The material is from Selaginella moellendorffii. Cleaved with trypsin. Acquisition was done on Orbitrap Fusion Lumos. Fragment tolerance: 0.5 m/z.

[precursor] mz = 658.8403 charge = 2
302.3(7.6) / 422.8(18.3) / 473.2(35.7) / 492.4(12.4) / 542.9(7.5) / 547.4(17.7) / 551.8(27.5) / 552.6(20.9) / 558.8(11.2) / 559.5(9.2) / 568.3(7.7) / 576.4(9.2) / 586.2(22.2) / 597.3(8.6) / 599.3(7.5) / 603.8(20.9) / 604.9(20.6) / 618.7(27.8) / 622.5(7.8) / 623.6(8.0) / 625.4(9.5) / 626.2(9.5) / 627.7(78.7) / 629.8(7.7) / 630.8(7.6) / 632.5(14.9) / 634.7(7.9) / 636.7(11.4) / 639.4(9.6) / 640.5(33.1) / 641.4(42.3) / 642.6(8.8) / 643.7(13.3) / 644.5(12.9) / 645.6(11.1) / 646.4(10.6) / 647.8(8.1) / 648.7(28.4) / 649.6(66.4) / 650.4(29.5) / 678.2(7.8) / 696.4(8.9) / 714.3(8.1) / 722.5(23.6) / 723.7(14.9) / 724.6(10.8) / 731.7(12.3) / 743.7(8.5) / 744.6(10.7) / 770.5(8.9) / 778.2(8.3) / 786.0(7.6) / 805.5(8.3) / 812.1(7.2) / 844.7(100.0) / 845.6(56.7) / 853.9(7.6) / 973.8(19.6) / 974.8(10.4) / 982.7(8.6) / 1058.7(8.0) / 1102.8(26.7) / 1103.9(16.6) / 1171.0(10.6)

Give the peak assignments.
ion	m/z
y7	844.7
parent-H2O^2	649.6
y7 13C	845.6
b4	473.2
y5	648.7
y9	1102.8
y8	973.8
y4	547.4
y9 13C	1103.9
y8 13C	974.8
b7	770.5
y9-H2O^2	542.9

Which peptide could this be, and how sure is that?
DVEEPVTTWIK - 0.99

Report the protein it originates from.
Sugar phosphate transporter domain-containing protein (SELMODRAFT_268189, D8S5T7), residues 342 to 352 (not unique: other genes encoding it, 1).

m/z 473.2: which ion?
At m/z 473.2: b4, corresponding to the first 4 residues (DVEE), charge 1+.

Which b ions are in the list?
b4 and b7.